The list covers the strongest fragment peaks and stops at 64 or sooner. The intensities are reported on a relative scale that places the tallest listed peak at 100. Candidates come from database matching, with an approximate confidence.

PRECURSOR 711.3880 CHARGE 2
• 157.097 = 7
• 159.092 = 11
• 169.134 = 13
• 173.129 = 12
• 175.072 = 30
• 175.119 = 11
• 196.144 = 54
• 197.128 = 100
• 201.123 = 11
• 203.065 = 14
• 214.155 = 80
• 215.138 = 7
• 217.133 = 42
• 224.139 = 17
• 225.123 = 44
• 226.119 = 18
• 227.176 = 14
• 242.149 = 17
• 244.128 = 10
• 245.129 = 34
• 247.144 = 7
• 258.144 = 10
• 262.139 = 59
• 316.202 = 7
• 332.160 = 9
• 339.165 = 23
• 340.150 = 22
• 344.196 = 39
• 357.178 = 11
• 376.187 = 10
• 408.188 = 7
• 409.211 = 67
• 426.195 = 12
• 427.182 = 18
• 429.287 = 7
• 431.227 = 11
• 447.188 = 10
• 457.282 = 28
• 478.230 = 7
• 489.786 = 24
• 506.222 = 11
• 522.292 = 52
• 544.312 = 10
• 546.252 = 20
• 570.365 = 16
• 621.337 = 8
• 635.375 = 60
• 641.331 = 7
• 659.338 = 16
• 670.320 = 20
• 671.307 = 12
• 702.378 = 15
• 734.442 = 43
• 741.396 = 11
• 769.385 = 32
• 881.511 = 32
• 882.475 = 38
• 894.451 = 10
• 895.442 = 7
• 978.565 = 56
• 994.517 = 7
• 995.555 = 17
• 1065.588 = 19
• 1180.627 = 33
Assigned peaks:
mz,ion
262.139,y2 +DK
409.211,y3 +F
522.292,y4 +L
635.375,y5 +L
734.442,y6 +V
881.511,y7 +F
978.565,y8 +P
489.786,y8++
1065.588,y9 +S
1180.627,y10 +D
242.149,b2 +QL
357.178,b3 +D
244.128,y2-H2O
224.139,b2-H2O
225.123,b2-NH3
339.165,b3-H2O
340.150,b3-NH3
426.195,b4-H2O
427.182,b4-NH3
670.320,b6-H2O
671.307,b6-NH3
769.385,b7-H2O
882.475,b8-H2O
995.555,b9-H2O
214.155,a2
702.378,precursor-H2O++
175.072,DS-CO internal
203.065,DS internal
217.133,PF-CO internal
227.176,LL internal
245.129,PF internal
247.144,FV internal
332.160,SPF internal
344.196,PFV internal
376.187,LFD internal
431.227,SPFV internal
447.188,DSPF internal
457.282,PFVL internal
570.365,PFVLL internal
Candidates, best first: {"QLDSPFVLLFDK": 0.99}
Modifications: none
Chemical formula: C68H104N14O19
Theoretical neutral mass: 1420.7602 Da
Intensity explained: 74%
Bonds covered: 9 of 11
From protein: Chaperonin GroEL (groEL, Q1LQS4)
Position in protein: 214-225
Species: Cupriavidus metallidurans
Peptide ends: one end was not made by the enzyme
Residues whose order the peaks leave open: Q1-L2, D11-K12

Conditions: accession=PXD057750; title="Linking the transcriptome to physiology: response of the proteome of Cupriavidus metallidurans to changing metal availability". Biological source: Cupriavidus metallidurans CH34. The sample: medium: Tris-buffered mineral salt medium with sodium gluconate. Enzyme used for proteolysis: trypsin. These are HCD spectra acquired on Orbitrap Exploris 480.